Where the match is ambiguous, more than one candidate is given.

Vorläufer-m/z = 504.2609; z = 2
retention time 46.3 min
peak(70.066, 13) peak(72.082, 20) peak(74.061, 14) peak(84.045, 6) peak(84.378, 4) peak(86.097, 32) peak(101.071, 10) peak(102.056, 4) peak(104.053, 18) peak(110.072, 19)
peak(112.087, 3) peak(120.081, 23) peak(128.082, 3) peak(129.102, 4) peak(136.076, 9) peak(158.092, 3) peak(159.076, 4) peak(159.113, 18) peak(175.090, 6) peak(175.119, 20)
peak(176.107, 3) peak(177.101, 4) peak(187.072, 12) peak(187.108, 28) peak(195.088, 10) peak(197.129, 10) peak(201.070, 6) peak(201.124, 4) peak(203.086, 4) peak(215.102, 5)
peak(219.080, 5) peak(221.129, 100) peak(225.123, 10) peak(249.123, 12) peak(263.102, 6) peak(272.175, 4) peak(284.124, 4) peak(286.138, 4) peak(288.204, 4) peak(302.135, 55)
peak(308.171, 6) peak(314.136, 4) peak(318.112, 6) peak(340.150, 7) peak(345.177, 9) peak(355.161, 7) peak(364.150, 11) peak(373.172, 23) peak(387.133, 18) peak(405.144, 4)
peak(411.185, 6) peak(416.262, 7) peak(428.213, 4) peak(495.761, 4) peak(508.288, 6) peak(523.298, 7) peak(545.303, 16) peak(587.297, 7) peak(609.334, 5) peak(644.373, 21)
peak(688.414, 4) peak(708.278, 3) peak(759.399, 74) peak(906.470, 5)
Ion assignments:
mz,ion
175.12,y1 +R
288.20,y2 +L
416.26,y3 +Q
545.30,y4 +E
644.37,y5 +V
759.40,y6 +D
906.47,y7 +F
249.12,b2 +TF
364.15,b3 +D
158.09,y1-NH3
74.06,a1
221.13,a2
187.11,internal-DV-CO
215.10,internal-DV
263.10,internal-FD
72.08,imm. V
84.05,imm. E-H2O
86.10,imm. L/I
101.07,imm. Q
102.06,imm. E
112.09,imm. R-NH3
120.08,imm. F
Best match: TFDVEQLR [0.99]
PTMs: none
Theoretical neutral mass: 1006.5084 Da
Mass error: -1.1 ppm
Matched intensity: 54%
Cleavages seen: 7 of 7
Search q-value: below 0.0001
Protein: Band 7 protein (Pden_4673, A1BB40)
Taxon: Paracoccus denitrificans
Observed mass: 1006.507 Da
Stretches of unproven order: none

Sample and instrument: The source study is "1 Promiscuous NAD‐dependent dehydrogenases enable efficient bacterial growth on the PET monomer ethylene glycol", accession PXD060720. The sample material stems from Paracoccus denitrificans SD1. Protein cleavage by trypsin. Setup: Orbitrap Exploris 480, HCD.